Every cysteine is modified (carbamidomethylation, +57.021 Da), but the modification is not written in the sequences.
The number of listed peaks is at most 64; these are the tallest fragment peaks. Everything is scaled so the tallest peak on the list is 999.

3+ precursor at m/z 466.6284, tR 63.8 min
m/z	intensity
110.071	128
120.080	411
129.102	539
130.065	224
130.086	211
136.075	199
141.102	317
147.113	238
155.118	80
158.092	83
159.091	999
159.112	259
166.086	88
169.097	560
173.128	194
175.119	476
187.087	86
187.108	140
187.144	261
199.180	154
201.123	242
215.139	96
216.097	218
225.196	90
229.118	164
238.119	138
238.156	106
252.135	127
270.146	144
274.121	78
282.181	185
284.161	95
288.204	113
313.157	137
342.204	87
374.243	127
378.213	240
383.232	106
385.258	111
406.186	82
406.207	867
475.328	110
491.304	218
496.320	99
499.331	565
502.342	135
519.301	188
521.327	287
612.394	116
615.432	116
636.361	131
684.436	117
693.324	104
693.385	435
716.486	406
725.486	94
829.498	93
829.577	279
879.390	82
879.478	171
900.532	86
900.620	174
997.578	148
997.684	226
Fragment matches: 147.113: y_1, 374.243: y_4, 502.342: y_5, 615.432: y_6, 716.486: y_7, 499.331: y_10(2+), 187.108: b_2, 129.102: y_1-H2O, 130.086: y_1-NH3, 169.097: b_2-H2O, 270.146: b_3-H2O, 383.232: b_4-H2O, 159.112: a_2
Suggested sequence: VSTLPAITLKLGGK [90%]
Modified residues: none
Theoretical neutral mass: 1396.8654 Da
Backbone bonds with an ion: 7 of 13
Protein match: Cathepsin D (CTSD, P07339)
Protein positions: 332-345
Protein's organism: Homo sapiens
Observed mass: 1396.863 Da
Order not fixed by the main ion series: V1-S2, T3-L4, P5-I7, L11-G13

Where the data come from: The sample was obtained from Homo sapiens. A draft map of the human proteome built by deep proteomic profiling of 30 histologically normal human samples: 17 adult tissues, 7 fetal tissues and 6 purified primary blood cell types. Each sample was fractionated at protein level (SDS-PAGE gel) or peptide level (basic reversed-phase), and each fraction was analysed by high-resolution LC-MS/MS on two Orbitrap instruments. Experimental condition: clinical group: histologically normal; time: adult; material: adrenal gland; extract: SDS-PAGE gel protein fractionation; method: gel fractionation, LTQ Orbitrap Elite; fraction: 19. Enzymatic digestion was performed using trypsin. Spectra were acquired by HCD fragmentation.